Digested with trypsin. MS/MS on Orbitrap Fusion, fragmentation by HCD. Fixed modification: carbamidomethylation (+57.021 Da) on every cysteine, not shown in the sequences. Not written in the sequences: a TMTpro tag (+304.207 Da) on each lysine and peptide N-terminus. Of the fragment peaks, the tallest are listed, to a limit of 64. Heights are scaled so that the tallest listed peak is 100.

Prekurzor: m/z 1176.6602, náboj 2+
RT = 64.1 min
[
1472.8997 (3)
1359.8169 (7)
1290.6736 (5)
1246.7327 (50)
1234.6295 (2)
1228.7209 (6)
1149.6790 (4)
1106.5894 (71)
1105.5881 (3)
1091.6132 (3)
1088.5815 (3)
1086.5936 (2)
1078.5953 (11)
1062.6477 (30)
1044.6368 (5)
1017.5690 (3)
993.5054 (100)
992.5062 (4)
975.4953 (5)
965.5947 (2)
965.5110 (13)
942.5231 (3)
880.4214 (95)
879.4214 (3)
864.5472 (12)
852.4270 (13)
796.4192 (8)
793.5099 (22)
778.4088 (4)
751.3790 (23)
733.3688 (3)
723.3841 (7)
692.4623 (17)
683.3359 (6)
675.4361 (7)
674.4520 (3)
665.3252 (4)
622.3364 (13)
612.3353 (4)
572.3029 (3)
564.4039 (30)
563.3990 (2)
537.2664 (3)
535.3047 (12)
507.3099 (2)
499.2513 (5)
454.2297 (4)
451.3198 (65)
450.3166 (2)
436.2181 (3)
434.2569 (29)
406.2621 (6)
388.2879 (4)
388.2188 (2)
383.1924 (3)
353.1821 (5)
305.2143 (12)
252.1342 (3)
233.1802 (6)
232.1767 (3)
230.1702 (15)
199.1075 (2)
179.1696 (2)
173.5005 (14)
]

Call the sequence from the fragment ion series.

Converting the precursor at m/z 1176.6602 (2+) to neutral mass gives 2351.306 Da.

y ions: C-terminus first, starting mass water plus a proton (19.018):
y1 451.3198: +432.3020 = K(+304.21)
y2 564.4039: +113.0841 = L/I
y3 692.4623: +128.0584 = Q
y4 793.5099: +101.0476 = T
y5 864.5472: +71.0373 = A
y6 965.5947: +101.0475 = T
y7 1062.6477: +97.0530 = P
y8 1149.6790: +87.0313 = S
y9 1246.7327: +97.0537 = P
y10 1359.8169: +113.0842 = L/I
y11 1472.8997: +113.0828 = L/I
Between the last y ion and the whole peptide (MH+): 879.41 = residues not identified by this step

Starting from a proton (1.007), the b series reads from the N-terminus:
b1 434.2569: +433.2496 = E with the terminal +304.21
b2 535.3047: +101.0478 = T
b3 622.3364: +87.0317 = S
b4 751.3790: +129.0426 = E
b5 880.4214: +129.0424 = E
b6 993.5054: +113.0840 = L/I
b7 1106.5894: +113.0840 = L/I
b9 1290.6736: +184.0842 = a gap that fits P + S (order open)

Peptide matched to the spectrum: ETSEELLPSPTATQIK, computed mass 2351.308 Da. The mass differences alone cannot distinguish L from I.

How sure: 99%
Peak labels:
451.3198 → y1+
564.4039 → y2+
692.4623 → y3+
793.5099 → y4+
864.5472 → y5+
965.5947 → y6+
1062.6477 → y7+
1149.6790 → y8+
1246.7327 → y9+
1359.8169 → y10+
1472.8997 → y11+
434.2569 → b1+
535.3047 → b2+
622.3364 → b3+
751.3790 → b4+
880.4214 → b5+
993.5054 → b6+
1106.5894 → b7+
1290.6736 → b9+
674.4520 → y3-H2O+
675.4361 → y3-NH3+
1044.6368 → y7-H2O+
1228.7209 → y9-H2O+
733.3688 → b4-H2O+
975.4953 → b6-H2O+
1088.5815 → b7-H2O+
406.2621 → a1+
507.3099 → a2+
723.3841 → a4+
852.4270 → a5+
965.5110 → a6+
1078.5953 → a7+
199.1075 → internal-PT
383.1924 → internal-PSPT
454.2297 → internal-PSPTA
499.2513 → internal-PTATQ
612.3353 → internal-PTATQI
305.2143 → whole tag